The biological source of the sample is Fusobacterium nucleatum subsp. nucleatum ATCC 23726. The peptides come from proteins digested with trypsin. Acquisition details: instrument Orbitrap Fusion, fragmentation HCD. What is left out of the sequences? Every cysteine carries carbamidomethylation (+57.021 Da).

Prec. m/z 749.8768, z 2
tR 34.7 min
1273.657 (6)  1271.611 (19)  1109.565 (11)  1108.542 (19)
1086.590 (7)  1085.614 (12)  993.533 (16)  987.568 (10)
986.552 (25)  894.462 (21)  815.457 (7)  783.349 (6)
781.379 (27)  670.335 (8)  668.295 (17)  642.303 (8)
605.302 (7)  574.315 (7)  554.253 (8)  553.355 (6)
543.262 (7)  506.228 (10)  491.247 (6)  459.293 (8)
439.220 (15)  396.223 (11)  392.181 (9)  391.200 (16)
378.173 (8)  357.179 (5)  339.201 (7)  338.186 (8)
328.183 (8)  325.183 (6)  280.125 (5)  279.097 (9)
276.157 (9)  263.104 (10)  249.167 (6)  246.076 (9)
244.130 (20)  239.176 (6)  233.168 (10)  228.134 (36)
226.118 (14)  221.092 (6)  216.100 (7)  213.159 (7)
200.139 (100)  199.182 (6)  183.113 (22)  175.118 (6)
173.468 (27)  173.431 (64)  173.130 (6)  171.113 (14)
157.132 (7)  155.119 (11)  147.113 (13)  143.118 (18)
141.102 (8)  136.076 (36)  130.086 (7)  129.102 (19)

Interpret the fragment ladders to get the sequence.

The precursor ion (m/z 749.8768, charge 2+) has a neutral mass of 1497.739 Da.

The y ladder begins at 19.018 (water plus a proton) and is read from the C-terminus:
y1 147.113: +128.095 = K
y2 276.157: +129.044 = E
y3 439.220: +163.063 = Y
y4 554.253: +115.033 = D
y5 668.295: +114.042 = N
y6 781.379: +113.084 = L/I
y7 894.462: +113.083 = L/I
y8 993.533: +99.071 = V
y9 1108.542: +115.009 = D
y10 1271.611: +163.069 = Y
From: last y ion; to: whole peptide (MH+); difference: 227.14 = a gap that could be A + R, or L/I + N, or Q + V

The b series goes from the N-terminus, and its starting value is a proton (1.007):
b2 228.134: +227.127 = a gap that could be A + R, or L/I + N, or Q + V
b3 391.200: +163.066 = Y
b4 506.228: +115.028 = D
b5 605.302: +99.074 = V

Sequence with mass gaps: <gap 227.127>YDVLLNDYEK. Leu and Ile weigh the same, so both are written L.

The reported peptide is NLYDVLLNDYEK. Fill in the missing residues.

227.127: NL, 227.127 by calculation
Whole peptide: calculated 1497.735 Da, measured 1497.739.

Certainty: 99%
Fragment ions:
129.102 → y1-18
130.086 → y1-17
136.076 → immonium Y
147.113 → y1
200.139 → a2
213.159 → internal VL
228.134 → b2
276.157 → y2
279.097 → internal YD
391.200 → b3
392.181 → internal LYD
439.220 → y3
506.228 → b4
554.253 → y4
605.302 → b5
668.295 → y5
781.379 → y6
894.462 → y7
993.533 → y8
1108.542 → y9
1271.611 → y10